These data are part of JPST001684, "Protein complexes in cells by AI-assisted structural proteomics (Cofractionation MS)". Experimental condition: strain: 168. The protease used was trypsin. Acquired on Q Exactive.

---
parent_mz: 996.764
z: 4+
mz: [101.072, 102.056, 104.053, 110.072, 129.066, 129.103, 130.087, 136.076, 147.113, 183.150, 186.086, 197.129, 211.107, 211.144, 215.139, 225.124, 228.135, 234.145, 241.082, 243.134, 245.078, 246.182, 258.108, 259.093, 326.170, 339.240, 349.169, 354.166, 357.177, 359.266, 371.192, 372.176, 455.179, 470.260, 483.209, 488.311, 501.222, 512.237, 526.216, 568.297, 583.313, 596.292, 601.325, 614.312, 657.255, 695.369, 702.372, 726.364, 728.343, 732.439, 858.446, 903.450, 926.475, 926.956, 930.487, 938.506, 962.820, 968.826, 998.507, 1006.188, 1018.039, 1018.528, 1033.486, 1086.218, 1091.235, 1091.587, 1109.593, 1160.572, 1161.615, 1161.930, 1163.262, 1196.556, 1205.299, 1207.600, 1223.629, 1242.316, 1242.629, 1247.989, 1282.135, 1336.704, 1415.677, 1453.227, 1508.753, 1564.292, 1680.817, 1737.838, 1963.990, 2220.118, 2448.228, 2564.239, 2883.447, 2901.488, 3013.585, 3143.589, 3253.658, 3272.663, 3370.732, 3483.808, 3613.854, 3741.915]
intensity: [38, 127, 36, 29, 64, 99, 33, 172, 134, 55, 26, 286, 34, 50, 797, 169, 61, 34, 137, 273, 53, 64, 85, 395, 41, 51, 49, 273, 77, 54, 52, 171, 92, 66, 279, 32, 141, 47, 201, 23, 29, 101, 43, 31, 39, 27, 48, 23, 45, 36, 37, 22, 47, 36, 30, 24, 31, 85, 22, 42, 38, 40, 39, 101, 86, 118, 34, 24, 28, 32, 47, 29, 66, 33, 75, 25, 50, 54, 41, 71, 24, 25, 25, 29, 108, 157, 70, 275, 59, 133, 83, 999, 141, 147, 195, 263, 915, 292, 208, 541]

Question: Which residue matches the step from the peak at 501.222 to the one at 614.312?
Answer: The gap equals 113.090 and corresponds to leucine or isoleucine (L/I), which has a residue mass of 113.084.

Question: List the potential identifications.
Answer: EIEEIVQELPLKDEVGQALLGHQNDYYQMLELVK
How sure: high

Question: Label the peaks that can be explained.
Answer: {"Q immonium": 101.072, "a1": 102.056, "M immonium": 104.053, "H immonium": 110.072, "y1-H2O": 129.103, "y1-NH3": 130.087, "Y immonium": 136.076, "y1": 147.113, "int(LP-CO)": 183.150, "int(LP)": 211.144, "a2": 215.139, "b2-H2O": 225.124, "int(VQ)": 228.135, "int(EE-H2O)": 241.082, "b2": 243.134, "int(DE)": 245.078, "y2": 246.182, "int(QE)": 258.108, "int(EE)": 259.093, "int(PLK)": 339.240, "b3-H2O": 354.166, "int(VQE)": 357.177, "y3": 359.266, "int(QEL)": 371.192, "b3": 372.176, "int(EIVQ)": 470.260, "b4-H2O": 483.209, "y4": 488.311, "b4": 501.222, "int(PLKDE)": 583.313, "b5-H2O": 596.292, "b5": 614.312, "b6-H2O": 695.369, "y6": 732.439, "y17²⁺": 1018.039, "y28³⁺": 1091.235, "y30³⁺": 1161.930, "y32³⁺": 1247.989, "y22²⁺": 1282.135, "y11": 1415.677, "y13": 1680.817, "y14": 1737.838, "y16": 1963.990, "y19": 2220.118, "y21": 2448.228, "y25-H2O": 2883.447, "y25": 2901.488, "y27": 3143.589, "y28-H2O": 3253.658, "y29": 3370.732, "y30": 3483.808, "y32": 3741.915}

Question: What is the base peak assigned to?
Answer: The signal at m/z 2901.488 is annotated y25: the last 25 residues (PLKDEVGQALLGHQNDYYQMLELVK), charge 1+.

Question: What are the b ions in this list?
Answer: b2, b3, b4 and b5.

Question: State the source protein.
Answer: Uncharacterized protein YuxH (yuxH, P14203), residues 336 to 369.

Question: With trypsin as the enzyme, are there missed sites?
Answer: 1; cleavage was missed after K12.